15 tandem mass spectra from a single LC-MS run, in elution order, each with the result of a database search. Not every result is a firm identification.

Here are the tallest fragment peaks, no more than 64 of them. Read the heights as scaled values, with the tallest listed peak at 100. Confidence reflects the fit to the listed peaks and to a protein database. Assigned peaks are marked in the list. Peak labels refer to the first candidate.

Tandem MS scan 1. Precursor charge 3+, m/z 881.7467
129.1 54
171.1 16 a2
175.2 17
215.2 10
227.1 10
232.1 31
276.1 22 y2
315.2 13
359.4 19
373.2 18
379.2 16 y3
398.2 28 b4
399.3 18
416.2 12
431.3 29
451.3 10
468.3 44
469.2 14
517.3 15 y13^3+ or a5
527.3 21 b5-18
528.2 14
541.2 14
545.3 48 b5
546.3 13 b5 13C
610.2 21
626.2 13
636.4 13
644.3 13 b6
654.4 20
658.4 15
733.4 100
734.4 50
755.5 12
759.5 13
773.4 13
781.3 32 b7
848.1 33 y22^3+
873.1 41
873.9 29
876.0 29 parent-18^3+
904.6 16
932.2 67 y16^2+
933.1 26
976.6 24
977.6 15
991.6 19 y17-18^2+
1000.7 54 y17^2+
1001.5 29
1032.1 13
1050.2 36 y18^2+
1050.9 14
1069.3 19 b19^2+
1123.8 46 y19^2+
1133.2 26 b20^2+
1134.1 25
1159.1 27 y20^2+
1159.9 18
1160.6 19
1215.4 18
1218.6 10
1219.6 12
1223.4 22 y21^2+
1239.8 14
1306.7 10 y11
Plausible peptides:
1. TPQAFVHPSEQDGERGTLWQCKE (0.90)
Source protein: tRNA (guanine(6)-N(2))-methyltransferase THUMP3 (THUMPD3, Q9BV44)

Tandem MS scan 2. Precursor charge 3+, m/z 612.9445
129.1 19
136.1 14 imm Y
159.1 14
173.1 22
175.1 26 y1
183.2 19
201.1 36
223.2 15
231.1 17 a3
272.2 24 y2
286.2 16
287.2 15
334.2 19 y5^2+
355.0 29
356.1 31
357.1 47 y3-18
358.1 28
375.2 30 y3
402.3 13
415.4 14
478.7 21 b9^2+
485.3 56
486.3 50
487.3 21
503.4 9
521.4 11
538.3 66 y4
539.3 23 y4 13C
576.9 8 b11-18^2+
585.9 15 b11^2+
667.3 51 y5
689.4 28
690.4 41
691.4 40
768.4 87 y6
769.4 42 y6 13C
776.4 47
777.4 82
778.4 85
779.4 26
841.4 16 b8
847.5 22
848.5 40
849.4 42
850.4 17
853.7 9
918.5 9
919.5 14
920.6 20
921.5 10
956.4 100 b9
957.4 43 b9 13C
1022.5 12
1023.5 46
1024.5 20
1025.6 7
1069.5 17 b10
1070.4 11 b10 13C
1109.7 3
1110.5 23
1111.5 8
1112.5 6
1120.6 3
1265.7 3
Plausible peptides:
1. SGNRPDVDDITEYCPR (0.90)
Source protein: Receptor-interacting serine/threonine-protein kinase 1 (RIPK1, Q13546)

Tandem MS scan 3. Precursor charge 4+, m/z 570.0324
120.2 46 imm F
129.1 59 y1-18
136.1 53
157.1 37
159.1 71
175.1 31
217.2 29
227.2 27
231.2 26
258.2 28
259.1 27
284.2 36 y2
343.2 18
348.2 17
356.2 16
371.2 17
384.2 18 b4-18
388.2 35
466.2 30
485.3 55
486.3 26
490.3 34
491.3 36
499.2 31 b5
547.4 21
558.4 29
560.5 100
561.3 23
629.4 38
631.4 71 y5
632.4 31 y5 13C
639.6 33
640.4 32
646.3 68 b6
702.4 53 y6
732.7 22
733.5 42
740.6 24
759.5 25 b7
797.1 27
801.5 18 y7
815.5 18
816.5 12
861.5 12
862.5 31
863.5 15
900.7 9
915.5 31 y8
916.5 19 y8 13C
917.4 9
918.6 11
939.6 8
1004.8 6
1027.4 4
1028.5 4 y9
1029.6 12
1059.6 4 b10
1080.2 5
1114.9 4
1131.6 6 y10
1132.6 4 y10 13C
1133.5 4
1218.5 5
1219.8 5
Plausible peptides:
1. QSGEPFLQDGSCINVAPHLHK (0.90)
Source protein: Lysine-specific demethylase 3B (KDM3B, Q7LBC6)

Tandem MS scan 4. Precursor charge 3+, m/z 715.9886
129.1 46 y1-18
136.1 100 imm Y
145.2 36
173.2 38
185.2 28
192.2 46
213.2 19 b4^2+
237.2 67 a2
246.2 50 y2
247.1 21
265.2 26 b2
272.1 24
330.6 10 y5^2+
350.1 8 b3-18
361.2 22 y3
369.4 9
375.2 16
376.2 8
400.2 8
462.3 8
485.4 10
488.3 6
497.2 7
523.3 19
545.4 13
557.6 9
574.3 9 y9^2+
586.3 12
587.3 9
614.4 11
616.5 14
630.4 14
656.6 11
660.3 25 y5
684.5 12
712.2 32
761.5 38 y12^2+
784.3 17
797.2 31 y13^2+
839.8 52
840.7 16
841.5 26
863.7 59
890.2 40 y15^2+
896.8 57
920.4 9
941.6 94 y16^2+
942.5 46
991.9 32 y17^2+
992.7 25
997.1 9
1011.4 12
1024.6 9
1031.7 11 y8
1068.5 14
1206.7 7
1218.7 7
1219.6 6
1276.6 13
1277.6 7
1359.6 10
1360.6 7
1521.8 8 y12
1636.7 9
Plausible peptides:
1. YTCGEAPDYDRSQWLDVK (0.90)
Source protein: Glutathione S-transferase Mu 3 (GSTM3, P21266)

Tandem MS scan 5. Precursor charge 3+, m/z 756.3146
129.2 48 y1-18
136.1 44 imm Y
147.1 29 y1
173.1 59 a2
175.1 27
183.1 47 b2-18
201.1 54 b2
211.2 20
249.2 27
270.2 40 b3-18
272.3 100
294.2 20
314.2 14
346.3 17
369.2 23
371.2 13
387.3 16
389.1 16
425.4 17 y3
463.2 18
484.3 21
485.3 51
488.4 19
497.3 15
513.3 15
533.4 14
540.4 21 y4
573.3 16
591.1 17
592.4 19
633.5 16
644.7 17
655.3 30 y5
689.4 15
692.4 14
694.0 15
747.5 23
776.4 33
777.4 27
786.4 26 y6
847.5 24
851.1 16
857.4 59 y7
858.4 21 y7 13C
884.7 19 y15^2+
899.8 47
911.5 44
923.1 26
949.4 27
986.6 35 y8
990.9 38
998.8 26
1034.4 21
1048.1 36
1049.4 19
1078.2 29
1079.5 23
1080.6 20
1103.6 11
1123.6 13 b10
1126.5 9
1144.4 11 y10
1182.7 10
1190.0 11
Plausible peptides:
1. ISSPDYKDCNSAEAMDDFMK (0.90)
Source protein: 6-phosphofructo-2-kinase/fructose-2,6-bisphosphatase 3 (PFKFB3, Q16875)

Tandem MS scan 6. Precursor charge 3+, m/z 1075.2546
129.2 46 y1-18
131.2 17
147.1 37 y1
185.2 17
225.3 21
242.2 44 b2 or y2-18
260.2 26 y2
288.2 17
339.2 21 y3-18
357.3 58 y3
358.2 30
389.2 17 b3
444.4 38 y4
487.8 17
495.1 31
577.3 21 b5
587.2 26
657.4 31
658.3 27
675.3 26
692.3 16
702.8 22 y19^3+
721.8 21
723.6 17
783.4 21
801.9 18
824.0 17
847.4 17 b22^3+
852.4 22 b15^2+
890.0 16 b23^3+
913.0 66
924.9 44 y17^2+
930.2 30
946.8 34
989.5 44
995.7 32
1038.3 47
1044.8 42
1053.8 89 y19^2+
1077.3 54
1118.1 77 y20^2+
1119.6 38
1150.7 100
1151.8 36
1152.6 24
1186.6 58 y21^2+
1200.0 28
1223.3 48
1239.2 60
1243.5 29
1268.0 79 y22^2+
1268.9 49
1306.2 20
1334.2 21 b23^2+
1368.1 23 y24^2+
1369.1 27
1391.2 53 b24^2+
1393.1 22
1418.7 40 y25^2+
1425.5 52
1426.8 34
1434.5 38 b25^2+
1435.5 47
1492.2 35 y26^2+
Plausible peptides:
1. IQFTSLYHKEEAPASPLRPLYPQISPLK (0.99)
Mods: none
Molecular formula: C151H235N37O41
Precursor mass error: -0.7 ppm
Source protein: Forkhead box protein K1 (FOXK1, P85037)

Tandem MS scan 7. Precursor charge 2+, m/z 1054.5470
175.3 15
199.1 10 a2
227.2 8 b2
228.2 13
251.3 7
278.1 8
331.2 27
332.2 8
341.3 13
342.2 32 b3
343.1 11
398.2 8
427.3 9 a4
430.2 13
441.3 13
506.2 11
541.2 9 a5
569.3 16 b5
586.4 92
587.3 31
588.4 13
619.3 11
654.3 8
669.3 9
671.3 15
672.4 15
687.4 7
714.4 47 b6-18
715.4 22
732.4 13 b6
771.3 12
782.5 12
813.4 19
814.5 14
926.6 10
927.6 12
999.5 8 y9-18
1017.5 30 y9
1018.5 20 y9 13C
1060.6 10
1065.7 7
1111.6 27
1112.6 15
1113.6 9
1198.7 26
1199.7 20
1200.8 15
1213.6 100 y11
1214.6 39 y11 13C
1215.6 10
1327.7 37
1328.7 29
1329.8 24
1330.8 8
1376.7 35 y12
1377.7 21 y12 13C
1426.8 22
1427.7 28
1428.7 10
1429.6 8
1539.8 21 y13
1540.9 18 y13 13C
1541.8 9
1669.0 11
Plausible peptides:
1. IIDINYYPVPEACLSNKR (0.90)
Source protein: Ribonucleoside-diphosphate reductase large subunit (RRM1, P23921)

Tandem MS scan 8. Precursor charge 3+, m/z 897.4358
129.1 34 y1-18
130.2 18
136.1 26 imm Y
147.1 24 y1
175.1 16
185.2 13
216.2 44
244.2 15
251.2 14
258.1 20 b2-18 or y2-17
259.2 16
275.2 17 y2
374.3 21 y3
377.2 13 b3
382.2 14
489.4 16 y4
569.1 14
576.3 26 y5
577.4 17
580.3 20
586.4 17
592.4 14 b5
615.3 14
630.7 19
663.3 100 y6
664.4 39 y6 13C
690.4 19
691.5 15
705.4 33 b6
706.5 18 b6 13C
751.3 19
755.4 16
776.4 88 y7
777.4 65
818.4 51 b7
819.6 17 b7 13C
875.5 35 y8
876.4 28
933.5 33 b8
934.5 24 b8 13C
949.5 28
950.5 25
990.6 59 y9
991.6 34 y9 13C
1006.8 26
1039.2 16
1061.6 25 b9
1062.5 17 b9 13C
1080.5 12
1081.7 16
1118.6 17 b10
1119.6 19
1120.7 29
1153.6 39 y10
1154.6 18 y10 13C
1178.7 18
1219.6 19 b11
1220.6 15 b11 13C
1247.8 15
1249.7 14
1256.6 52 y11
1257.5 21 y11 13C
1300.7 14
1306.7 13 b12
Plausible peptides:
1. KFTSQLLDQGTSQCYDVLSSDVQK (0.90)
Source protein: Dihydroxyacetone phosphate acyltransferase (GNPAT, O15228)

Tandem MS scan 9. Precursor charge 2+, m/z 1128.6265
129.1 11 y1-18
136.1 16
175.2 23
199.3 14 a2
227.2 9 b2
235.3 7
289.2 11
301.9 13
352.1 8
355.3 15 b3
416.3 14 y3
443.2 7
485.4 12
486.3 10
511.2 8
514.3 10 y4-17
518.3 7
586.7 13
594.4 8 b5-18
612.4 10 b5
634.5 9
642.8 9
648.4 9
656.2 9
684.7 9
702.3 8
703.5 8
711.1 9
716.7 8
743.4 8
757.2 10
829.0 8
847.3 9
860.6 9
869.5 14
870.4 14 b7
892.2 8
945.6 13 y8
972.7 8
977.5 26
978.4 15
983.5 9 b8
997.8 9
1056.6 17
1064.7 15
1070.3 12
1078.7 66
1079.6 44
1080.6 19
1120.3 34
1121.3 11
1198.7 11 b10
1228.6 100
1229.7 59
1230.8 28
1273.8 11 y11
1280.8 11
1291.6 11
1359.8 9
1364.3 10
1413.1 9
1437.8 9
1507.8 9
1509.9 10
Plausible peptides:
1. LLQQEEEIKSLTAEIDRLK (0.99)
Mods: none
Molecular formula: C98H170N26O34
Precursor mass error: +0.5 ppm
Source protein: Arginine--tRNA ligase, cytoplasmic (RARS1, P54136)

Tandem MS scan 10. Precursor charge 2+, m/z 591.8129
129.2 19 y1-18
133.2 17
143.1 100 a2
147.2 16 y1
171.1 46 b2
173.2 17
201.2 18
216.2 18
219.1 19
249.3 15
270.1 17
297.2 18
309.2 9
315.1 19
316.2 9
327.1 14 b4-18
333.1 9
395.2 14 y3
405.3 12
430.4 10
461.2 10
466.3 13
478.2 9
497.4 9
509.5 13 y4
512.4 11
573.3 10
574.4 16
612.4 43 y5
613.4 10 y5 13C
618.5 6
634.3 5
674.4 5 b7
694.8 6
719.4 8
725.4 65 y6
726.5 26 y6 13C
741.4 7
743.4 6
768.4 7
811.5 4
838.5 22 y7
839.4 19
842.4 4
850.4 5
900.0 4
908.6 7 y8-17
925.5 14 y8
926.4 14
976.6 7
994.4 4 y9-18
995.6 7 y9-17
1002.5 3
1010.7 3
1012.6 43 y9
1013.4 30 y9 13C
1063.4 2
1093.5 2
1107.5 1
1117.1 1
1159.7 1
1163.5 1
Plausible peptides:
1. GLSSLLCNFTK (0.90)
Source protein: DNA-dependent protein kinase catalytic subunit (PRKDC, P78527)

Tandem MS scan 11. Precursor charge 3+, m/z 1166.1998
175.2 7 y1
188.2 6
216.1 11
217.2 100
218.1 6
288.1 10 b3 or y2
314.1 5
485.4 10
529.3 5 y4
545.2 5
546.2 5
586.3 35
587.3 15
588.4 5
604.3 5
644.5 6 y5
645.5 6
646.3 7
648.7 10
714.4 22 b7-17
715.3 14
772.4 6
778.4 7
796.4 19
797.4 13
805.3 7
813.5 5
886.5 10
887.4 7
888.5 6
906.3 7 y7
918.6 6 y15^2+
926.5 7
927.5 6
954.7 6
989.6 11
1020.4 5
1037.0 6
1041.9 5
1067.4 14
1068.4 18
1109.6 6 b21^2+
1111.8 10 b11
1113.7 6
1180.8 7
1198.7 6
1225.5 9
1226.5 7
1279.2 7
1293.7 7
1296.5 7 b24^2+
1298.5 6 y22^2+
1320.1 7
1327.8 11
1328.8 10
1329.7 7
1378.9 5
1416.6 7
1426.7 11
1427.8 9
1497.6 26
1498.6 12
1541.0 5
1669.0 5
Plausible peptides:
1. GETCARLGLIPCNM[+15.9949]VSEIQADDEEMMDQLLR (0.45)
2. GETCARLGLIPCNMVSEIQADDEEM[+15.9949]MDQLLR (0.05)
3. GETCARLGLIPCNMVSEIQADDEEMM[+15.9949]DQLLR (0.05)
Localization is not certain.

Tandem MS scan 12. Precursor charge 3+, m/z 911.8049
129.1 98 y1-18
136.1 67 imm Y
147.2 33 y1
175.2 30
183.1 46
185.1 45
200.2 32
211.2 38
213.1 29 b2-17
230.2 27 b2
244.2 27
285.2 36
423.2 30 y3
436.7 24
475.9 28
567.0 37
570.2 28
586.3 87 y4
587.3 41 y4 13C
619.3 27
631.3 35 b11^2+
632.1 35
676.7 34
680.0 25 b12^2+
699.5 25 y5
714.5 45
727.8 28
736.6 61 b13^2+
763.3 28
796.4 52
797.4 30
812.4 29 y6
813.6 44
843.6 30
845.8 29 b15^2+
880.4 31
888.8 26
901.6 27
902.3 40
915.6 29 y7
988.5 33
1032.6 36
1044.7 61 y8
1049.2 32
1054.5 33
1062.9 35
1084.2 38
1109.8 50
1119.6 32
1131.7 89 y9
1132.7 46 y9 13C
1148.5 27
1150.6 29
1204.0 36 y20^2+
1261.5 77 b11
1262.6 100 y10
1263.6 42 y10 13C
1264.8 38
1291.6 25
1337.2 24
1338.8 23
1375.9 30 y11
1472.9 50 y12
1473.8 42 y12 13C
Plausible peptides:
1. KTPHLVNLNEDPLMSECLLYYIK (0.90)

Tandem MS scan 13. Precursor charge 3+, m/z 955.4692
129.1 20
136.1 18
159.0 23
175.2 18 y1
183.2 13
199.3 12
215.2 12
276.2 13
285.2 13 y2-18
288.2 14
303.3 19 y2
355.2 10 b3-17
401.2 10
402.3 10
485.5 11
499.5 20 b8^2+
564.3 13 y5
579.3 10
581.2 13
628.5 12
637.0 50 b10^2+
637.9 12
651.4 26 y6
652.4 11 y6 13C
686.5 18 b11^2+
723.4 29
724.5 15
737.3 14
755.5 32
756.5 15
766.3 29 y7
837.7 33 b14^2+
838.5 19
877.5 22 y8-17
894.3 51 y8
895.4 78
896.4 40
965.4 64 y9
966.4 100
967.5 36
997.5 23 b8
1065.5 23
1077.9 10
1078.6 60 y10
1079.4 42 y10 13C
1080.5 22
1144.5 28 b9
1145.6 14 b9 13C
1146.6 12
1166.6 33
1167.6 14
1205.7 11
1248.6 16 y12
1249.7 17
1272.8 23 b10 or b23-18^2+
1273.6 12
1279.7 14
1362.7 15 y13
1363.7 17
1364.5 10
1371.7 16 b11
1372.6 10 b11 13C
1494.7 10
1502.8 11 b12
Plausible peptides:
1. QDQRVEQLFQVMNGILAQDSACSQR (0.90)
Source protein: DNA-dependent protein kinase catalytic subunit (PRKDC, P78527)

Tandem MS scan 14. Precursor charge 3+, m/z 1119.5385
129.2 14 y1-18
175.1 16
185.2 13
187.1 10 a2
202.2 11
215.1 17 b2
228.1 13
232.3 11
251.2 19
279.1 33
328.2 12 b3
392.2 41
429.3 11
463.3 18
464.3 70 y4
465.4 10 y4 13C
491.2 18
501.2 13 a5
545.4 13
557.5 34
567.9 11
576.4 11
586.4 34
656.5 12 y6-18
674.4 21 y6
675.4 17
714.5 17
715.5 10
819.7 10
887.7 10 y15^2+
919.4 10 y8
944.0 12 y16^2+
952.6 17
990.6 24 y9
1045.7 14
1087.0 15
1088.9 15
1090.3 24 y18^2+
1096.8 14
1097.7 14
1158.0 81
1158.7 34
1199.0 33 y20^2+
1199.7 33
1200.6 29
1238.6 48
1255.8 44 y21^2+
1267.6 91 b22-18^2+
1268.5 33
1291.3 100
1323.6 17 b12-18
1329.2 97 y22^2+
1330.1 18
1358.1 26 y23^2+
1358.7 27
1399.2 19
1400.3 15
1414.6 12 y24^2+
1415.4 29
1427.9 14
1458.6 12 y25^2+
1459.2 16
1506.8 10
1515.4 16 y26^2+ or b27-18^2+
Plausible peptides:
1. VDLNSNGFICDYELHELFKEANMPLPGYK (0.90)
Source protein: Plastin-3 (PLS3, P13797)

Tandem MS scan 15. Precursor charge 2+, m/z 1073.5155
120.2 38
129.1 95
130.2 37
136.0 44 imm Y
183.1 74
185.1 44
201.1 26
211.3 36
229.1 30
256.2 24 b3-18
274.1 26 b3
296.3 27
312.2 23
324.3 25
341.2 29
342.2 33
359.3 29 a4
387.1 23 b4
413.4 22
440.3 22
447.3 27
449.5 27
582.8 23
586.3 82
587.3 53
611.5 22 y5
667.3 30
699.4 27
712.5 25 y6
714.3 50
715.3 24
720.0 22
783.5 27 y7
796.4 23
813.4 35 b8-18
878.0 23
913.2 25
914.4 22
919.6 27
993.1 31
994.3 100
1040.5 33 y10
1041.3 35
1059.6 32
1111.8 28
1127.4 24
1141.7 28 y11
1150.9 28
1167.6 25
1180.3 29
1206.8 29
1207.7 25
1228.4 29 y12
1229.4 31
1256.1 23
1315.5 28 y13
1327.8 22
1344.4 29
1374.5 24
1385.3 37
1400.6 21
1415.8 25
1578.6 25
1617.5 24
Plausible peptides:
1. GCLLIAEMSSTGSLATGDYTR (0.90)
Source protein: Uridine 5'-monophosphate synthase (UMPS, P11172)

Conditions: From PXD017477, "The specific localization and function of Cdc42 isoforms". This one is from Homo sapiens. Conditions of this sample: strain: HEK; material: cell lysate; extract: GFP-Trap immunoprecipitation, on-bead trypsin/LysC digest; time: 2 days after transfection. Enzyme: trypsin. Spectra were recorded on Orbitrap Fusion using HCD fragmentation. MS2 resolution: low (0.5 m/z tolerance).